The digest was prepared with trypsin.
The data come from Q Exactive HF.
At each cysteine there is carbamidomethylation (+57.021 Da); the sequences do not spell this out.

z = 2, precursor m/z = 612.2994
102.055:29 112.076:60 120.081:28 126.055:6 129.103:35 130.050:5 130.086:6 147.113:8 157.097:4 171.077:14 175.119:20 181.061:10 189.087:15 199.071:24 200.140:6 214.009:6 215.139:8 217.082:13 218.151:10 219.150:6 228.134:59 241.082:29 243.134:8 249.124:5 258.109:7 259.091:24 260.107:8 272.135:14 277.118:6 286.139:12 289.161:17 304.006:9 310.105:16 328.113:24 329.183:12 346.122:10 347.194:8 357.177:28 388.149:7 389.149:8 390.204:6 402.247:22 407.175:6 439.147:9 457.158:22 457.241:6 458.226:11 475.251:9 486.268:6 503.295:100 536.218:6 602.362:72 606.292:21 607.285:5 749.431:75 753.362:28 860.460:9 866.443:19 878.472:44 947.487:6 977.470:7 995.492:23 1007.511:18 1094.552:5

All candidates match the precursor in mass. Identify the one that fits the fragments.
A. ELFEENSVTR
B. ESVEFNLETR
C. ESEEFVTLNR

C, i.e. ESEEFVTLNR. The matched b and y ions number 4 for A, 5 for B and 11 for C.

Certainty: 0.99
Annotation:
a1 102.055
imm(F) 120.081
y1 175.119
a2 189.087
b2-H2O 199.071
int LN-CO 200.140
int TL 215.139
b2 217.082
int LN 228.134
int EE-H2O 241.082
int EF-CO 249.124
int EE 259.091
y2-NH3 272.135
int EF 277.118
y2 289.161
b3-H2O 328.113
int TLN 329.183
b3 346.122
y3 402.247
b4-H2O 457.158
y4-NH3 486.268
y4 503.295
y5 602.362
y6 749.431
y7-H2O 860.460
y7 878.472
y8 1007.511
y9 1094.552